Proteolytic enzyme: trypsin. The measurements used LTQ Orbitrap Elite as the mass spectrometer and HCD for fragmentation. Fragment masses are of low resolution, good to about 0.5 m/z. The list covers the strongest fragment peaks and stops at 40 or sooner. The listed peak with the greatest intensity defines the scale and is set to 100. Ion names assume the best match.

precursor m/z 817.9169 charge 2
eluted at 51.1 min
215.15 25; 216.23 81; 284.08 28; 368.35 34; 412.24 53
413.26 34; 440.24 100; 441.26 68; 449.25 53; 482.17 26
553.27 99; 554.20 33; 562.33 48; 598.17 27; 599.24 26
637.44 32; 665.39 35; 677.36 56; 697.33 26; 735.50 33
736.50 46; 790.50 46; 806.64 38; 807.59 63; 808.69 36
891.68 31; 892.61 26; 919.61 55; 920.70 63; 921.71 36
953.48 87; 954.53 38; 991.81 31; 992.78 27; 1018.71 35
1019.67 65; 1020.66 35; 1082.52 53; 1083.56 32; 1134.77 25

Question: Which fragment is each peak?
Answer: 440.24 [b4], 553.27 [b5], 953.48 [y8], 677.36 [y6], 449.25 [y4], 1082.52 [y9], 412.24 [a4], 562.33 [y5], 790.50 [y7], 954.53 [y8 M+1], 554.20 [b5 M+1], 1083.56 [y9 M+1], 598.17 [y10 2+], 697.33 [y12-H2O 2+ or y12-NH3 2+]

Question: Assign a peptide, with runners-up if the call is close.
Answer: [Gln->pyro-Glu]-QLTNLEYLDLSNTK
Probability correct: 0.99